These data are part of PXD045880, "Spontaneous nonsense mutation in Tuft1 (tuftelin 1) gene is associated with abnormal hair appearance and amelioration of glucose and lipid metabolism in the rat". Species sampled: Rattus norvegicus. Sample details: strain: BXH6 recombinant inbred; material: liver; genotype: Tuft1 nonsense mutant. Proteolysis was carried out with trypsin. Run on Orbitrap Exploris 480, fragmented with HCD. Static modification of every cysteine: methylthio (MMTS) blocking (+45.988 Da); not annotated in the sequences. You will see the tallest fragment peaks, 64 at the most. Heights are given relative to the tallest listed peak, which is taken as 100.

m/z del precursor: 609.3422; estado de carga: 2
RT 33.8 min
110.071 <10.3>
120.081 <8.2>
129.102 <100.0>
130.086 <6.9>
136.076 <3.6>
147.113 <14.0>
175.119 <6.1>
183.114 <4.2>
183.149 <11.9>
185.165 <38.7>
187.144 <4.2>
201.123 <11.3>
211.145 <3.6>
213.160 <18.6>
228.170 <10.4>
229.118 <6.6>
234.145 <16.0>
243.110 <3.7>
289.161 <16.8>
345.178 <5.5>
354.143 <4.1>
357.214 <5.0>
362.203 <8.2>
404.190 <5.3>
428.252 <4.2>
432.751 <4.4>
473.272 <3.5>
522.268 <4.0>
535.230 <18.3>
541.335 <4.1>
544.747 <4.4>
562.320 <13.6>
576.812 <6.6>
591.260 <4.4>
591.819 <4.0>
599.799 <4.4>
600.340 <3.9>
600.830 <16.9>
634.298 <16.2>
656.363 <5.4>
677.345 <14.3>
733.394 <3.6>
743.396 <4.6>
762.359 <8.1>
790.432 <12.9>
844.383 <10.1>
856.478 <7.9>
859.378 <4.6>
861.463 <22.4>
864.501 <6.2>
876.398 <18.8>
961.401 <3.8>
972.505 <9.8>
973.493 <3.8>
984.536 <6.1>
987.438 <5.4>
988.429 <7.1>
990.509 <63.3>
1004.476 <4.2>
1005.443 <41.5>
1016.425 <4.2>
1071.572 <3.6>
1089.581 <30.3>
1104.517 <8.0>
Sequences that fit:
#1 KVEALDSLQSK	0.99
Modified residues: none | Precursor error: +2.9 ppm | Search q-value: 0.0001 | Species: Rattus norvegicus | Precursor neutral mass: 1216.670 Da | Order not shown by the fragments: none
Fragment assignments: [(129.102, "y1-H2O"), (130.086, "y1-NH3"), (147.113, "y1"), (211.145, "b2-NH3"), (228.170, "b2"), (234.145, "y2"), (345.178, "y3-NH3"), (357.214, "b3"), (362.203, "y3"), (428.252, "b4"), (541.335, "b5"), (562.320, "y5"), (600.340, "precursor-H2O²⁺"), (600.830, "precursor-NH3²⁺"), (656.363, "b6"), (677.345, "y6"), (743.396, "b7"), (790.432, "y7"), (856.478, "b8"), (861.463, "y8"), (972.505, "y9-H2O"), (973.493, "y9-NH3"), (984.536, "b9"), (990.509, "y9"), (1071.572, "b10"), (1089.581, "y10")]